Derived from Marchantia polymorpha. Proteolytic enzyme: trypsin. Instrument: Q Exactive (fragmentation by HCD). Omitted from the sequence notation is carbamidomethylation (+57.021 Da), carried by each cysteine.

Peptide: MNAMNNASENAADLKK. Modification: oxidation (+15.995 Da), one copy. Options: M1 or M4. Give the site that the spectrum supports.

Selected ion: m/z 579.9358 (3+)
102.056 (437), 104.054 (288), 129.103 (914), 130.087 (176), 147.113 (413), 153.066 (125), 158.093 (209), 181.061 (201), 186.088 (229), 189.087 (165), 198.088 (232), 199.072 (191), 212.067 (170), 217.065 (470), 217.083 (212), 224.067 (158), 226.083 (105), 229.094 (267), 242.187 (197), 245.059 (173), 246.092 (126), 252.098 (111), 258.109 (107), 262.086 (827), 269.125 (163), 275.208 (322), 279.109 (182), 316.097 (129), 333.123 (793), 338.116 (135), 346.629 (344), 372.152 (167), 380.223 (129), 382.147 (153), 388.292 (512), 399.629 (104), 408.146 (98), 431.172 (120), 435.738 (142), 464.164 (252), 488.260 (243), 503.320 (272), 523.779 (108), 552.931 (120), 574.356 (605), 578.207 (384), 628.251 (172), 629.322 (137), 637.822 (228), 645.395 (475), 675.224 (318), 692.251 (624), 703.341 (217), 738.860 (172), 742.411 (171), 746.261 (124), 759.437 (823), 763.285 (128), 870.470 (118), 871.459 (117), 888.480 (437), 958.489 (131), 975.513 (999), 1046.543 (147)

The modification is placed on M1, which gives M[+15.9949]NAMNNASENAADLKK. Ion(s) b2 at 262.086, b3 at 333.123 and y13(2+) at 703.341: match for M1, no match for M4.

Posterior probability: 99%
Peak identities: 975.513 is y9, 129.103 is y1-H2O, 262.086 is b2, 759.437 is y7, 333.123 is b3, 692.251 is b6, 574.356 is y5, 388.292 is y3, 645.395 is y6, 888.480 is y8, 102.056 is immonium E, 147.113 is y1, 578.207 is b5, 275.208 is y2, 675.224 is b6-NH3, 104.054 is immonium M, 503.320 is y4, 229.094 is internal NN, 464.164 is b4, 488.260 is y9(2+), 198.088 is b2-CH4SO, 186.088 is internal NA, 637.822 is y12(2+), 703.341 is y13(2+), 217.083 is internal SE, 158.093 is internal NA-CO, 242.187 is internal LK, 199.072 is internal SE-H2O, 130.087 is y1-NH3, 245.059 is b2-NH3, 628.251 is b6-CH4SO, 738.860 is y14(2+), 742.411 is y7-NH3, 372.152 is internal NAAD, 189.087 is internal SE-CO, 269.125 is b3-CH4SO, 1046.543 is y10, 435.738 is y8-H2O(2+), 958.489 is y9-NH3, 316.097 is b3-NH3, 380.223 is y7(2+), 763.285 is b7, 246.092 is internal MN, 746.261 is b7-NH3, 431.172 is internal NAMN, 870.470 is y8-H2O, 871.459 is y8-NH3, 523.779 is y10(2+), 258.109 is internal AAD